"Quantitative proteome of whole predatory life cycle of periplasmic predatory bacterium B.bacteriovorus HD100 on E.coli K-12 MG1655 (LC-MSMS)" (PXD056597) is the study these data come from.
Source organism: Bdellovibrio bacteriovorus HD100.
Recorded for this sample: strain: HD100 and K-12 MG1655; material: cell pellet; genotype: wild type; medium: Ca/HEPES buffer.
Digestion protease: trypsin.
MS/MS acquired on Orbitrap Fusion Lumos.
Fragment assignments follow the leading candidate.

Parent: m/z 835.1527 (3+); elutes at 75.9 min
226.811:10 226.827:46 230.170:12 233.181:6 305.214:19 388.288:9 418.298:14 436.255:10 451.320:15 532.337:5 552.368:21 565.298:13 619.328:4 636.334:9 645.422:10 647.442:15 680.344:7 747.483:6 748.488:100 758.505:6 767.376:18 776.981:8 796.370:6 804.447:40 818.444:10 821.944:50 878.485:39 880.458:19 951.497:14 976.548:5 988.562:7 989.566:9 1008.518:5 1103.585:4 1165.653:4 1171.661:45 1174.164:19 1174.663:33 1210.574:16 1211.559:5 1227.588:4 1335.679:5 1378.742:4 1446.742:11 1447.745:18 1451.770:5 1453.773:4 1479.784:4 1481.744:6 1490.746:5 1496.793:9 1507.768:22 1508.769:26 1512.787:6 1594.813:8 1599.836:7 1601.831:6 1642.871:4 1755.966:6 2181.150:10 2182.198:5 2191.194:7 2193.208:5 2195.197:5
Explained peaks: y(1) +K(tmtpro) at 451.32, y(2) +T at 552.37, y(4) +PV at 748.49, y(6) 2+ +K(tmtpro)I at 647.44, y(9) 2+ +GSD at 776.98, b(1) +(tmtpro)-M at 436.26, b(2) +E at 565.30, b(3) +A at 636.33, b(4) +M at 767.38, b(5) +L at 880.46, b(6) +A at 951.50, b(7) +G at 1008.52, b(9) +SD at 1210.57, b(10) +K(tmtpro) at 1642.87, b(10) 2+ at 821.94, b(11) +I at 1755.97, b(11) 2+ at 878.49, b(13) 2+ +PV at 976.55, cleaved tag at 305.21
Possible peptides:
1. (tmtpro)-MEAMLAGSDK(tmtpro)IPVTK(tmtpro) 99%
Mods: a TMTpro tag on the N-terminus, a TMTpro tag on K10 and a TMTpro tag on K15
Elemental formula: C92[13C]21H194N20[15N]6O31S2
Precursor error: -0.3 ppm
Bond coverage: 12 of 14
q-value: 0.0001
Protein match: DUF3617 domain-containing protein (Bd2314, Q6MKR9)
Neutral mass: 2502.436 Da
Order not shown by the fragments: S8-D9, P12-V13